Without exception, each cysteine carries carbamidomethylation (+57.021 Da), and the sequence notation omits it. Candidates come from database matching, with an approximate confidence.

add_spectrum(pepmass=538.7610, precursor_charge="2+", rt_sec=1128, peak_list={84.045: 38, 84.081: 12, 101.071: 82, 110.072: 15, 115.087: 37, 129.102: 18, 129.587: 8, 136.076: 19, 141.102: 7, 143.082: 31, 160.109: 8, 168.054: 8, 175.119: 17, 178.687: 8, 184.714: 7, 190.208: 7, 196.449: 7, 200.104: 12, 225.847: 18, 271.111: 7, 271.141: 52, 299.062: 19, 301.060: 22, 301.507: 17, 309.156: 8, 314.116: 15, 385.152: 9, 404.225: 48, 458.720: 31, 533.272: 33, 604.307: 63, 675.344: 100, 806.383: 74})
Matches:
1. AAQMAAESAAR | 0.99
Calculated monoisotopic mass: 1075.5080 Da
Precursor error: -0.6 ppm
Cleavages seen: 7 of 10
Order not shown by the fragments: S8-A10
Peaks accounted for: immonium E-18 (84.045) | immonium Q (101.071) | a(2) (115.087) | b(2) (143.082) | y(1) (175.119) | int(AQ) (200.104) | b(3) (271.141) | b(4)-17 (385.152) | y(4) (404.225) | y(9)-18^2+ (458.720) | y(5) (533.272) | y(6) (604.307) | y(7) (675.344) | y(8) (806.383)

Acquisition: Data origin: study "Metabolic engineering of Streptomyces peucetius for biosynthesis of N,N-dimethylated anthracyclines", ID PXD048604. The sample was taken from Streptomyces peucetius subsp. caesius. Protease: trypsin. Peptides were fragmented with HCD and the spectra were recorded on Q Exactive HF.